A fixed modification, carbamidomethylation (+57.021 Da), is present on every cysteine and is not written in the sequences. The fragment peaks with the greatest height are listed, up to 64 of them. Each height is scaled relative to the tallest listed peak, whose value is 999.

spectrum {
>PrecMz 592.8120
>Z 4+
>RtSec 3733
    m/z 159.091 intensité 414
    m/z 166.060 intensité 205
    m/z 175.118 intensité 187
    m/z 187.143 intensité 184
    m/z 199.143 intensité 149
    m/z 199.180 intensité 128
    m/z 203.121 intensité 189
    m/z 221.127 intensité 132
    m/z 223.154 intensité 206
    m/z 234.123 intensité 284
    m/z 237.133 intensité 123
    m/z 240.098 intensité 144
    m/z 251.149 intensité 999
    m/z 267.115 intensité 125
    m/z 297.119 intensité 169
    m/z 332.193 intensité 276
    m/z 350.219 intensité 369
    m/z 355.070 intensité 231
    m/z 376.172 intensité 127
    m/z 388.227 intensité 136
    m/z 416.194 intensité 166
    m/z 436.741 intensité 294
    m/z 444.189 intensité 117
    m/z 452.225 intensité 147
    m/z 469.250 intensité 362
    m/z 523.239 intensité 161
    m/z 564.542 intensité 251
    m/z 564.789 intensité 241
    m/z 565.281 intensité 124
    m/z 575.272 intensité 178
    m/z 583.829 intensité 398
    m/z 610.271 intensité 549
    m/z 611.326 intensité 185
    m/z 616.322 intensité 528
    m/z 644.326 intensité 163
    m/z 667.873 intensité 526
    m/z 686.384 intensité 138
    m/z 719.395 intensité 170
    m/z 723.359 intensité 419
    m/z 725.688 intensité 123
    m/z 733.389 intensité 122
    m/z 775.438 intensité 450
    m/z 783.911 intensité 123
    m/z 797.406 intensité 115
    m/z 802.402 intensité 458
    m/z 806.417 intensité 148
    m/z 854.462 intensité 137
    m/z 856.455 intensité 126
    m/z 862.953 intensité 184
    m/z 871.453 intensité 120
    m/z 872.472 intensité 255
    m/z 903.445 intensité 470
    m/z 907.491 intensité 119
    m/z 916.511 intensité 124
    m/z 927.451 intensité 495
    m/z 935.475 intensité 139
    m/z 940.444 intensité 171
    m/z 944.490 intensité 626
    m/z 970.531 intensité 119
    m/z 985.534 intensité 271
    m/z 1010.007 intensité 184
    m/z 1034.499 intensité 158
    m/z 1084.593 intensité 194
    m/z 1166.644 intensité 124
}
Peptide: LHVMYIGRPVPAMTWFHGQK
Confidence in the match: 99%
Modifications: none | Formula: C111H166N30O24S2 | Mass error: +2.4 ppm | Intensity explained: 52% | Bonds covered: 14 of 19 | Protein: Titin (Ttn, A2ASS6) | Residues: 32437-32456 | Species: Mus musculus | Neutral mass: 2367.219 Da | Order not fixed by the main ion series: G7-R8, P9-V10, P11-A12, G18-K20
Fragment assignments:
332.193  y3
469.250  y4
616.322  y5
802.402  y6
903.445  y7
452.225  y7²⁺
1034.499  y8
806.417  y14²⁺
862.953  y15²⁺
944.490  y16²⁺
1010.007  y17²⁺
564.542  y19⁴⁺
251.149  b2
350.219  b3
644.326  b5
970.531  b8
1166.644  b10
583.829  b10²⁺
667.873  b12²⁺
733.389  b13²⁺
783.911  b14²⁺
797.406  y14-H2O²⁺
935.475  y16-H2O²⁺
223.154  a2
237.133  internal-HV
159.091  imm(W)
564.789  y19⁴⁺ 13C

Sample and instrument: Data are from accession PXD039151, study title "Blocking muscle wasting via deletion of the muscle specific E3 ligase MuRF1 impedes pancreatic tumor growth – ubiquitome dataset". The biological material was derived from Mus musculus. Sample conditions: material: tibialis anterior muscle (pooled); extract: diGly (K-ε-GG) ubiquitin remnant peptide enrichment. Enzymatic digestion was performed using trypsin. Precursors were fragmented using HCD; instrument: Orbitrap Fusion Lumos.